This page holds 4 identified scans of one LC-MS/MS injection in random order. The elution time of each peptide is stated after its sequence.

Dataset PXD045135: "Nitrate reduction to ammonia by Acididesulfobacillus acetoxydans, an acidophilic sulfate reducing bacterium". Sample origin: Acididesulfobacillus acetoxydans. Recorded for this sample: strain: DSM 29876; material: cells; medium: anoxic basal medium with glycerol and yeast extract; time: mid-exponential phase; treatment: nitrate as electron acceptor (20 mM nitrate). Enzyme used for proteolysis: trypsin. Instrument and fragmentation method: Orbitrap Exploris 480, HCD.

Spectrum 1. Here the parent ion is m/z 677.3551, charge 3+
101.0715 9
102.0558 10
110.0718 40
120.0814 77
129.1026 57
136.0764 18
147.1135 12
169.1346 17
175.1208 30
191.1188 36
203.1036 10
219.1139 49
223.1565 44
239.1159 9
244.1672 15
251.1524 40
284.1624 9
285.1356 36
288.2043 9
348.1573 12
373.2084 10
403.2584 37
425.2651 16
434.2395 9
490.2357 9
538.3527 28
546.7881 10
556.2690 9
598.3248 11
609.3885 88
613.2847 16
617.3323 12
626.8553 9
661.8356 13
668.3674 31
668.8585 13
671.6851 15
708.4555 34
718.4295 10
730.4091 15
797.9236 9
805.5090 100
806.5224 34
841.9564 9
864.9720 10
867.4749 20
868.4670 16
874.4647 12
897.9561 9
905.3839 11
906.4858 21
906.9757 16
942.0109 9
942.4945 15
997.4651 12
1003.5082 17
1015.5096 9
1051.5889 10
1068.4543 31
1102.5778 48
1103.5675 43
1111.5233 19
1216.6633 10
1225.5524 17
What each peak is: 175.1208 (y1 +R); 288.2043 (y2 +L); 425.2651 (y3 +H); 538.3527 (y4 +L); 609.3885 (y5 +A); 708.4555 (y6 +V); 805.5090 (y7 +P); 403.2584 (y7^2+); 841.9564 (y15^2+); 906.4858 (y16^2+ +E); 942.0109 (y17^2+ +A); 219.1139 (b2 +FA); 348.1573 (b3 +E); 490.2357 (b5 +AA); 997.4651 (b9); 1111.5233 (b10 +N); 556.2690 (b10^2+); 1225.5524 (b11 +N); 613.2847 (b11^2+); 797.9236 (y14-17^2+); 897.9561 (y16-17^2+); 191.1188 (a2); 671.6851 (precursor-17^3+); 223.1565 (LH-28 internal); 251.1524 (LH internal); 102.0558 (imm. E); 110.0718 (imm. H); 120.0814 (imm. F); 136.0764 (imm. Y)
Best match: FAEAAKSYENNPVALHLR, very high
RT (min): 21.0

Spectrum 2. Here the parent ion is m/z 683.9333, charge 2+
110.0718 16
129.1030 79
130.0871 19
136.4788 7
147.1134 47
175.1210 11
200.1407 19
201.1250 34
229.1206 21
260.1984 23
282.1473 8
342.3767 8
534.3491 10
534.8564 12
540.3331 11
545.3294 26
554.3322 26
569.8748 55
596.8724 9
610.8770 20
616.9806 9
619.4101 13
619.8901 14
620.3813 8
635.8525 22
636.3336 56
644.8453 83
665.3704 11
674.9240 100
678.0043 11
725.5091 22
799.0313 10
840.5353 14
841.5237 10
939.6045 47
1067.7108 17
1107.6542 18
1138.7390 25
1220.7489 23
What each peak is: 147.1134 (y1 +K); 260.1984 (y2 +L); 725.5091 (y6); 840.5353 (y7 +D); 939.6045 (y8 +V); 1067.7108 (y9 +K); 534.3491 (y9^2+); 1138.7390 (y10 +A); 569.8748 (y10^2+); 619.4101 (y11^2+ +V); 229.1206 (b2 +EV); 1107.6542 (b10); 554.3322 (b10^2+); 1220.7489 (b11 +L); 610.8770 (b11^2+); 129.1030 (y1-18); 130.0871 (y1-17); 282.1473 (b3-18); 545.3294 (b10-18^2+); 201.1250 (a2); 674.9240 (precursor-18^2+); 200.1407 (AK internal)
Best match: EVAKVDRPVLLK, very high
RT (min): 12.7

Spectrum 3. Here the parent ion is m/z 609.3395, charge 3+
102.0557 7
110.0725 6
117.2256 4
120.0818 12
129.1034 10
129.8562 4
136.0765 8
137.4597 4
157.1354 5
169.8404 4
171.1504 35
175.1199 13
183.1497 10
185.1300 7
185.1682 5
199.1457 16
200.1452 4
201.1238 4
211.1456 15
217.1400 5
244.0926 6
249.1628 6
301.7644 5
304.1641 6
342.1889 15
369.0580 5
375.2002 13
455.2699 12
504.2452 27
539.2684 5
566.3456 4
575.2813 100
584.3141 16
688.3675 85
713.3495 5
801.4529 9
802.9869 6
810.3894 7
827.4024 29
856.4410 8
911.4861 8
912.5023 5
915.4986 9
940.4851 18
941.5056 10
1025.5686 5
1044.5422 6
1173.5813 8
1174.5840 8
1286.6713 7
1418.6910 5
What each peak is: 175.1199 (y1 +R); 304.1641 (y2 +E); 375.2002 (y3 +A); 504.2452 (y4 +E); 575.2813 (y5 +A); 688.3675 (y6 +L); 801.4529 (y7 +I); 915.4986 (y8 +N); 1044.5422 (y9 +E); 1173.5813 (y10 +E); 1286.6713 (y11 +I); 199.1457 (b2 +VV); 911.4861 (b8); 171.1504 (a2); 157.1354 (LA-28 internal); 183.1497 (PL-28 internal); 185.1300 (LA internal); 211.1456 (PL internal); 244.0926 (EN internal); 342.1889 (PLM internal); 455.2699 (PLMI internal); 584.3141 (PLMIE internal); 102.0557 (imm. E); 1174.5840 (y10 isotope)
Best match: VVPLMIEENILAEAER, high
RT (min): 42.1

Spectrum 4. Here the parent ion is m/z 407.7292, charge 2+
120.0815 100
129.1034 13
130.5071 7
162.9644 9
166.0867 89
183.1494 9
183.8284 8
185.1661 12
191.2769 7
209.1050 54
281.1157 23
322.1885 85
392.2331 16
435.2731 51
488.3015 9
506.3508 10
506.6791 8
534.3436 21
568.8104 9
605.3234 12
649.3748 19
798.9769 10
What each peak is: 166.0867 (y1 +F); 281.1157 (y2 +D); 209.1050 (b2 +AH); 322.1885 (b3 +L); 435.2731 (b4 +L); 534.3436 (b5 +V); 649.3748 (b6 +D); 506.3508 (a5); 120.0815 (imm. F)
Best match: AHLLVDF, very high
RT (min): 30.6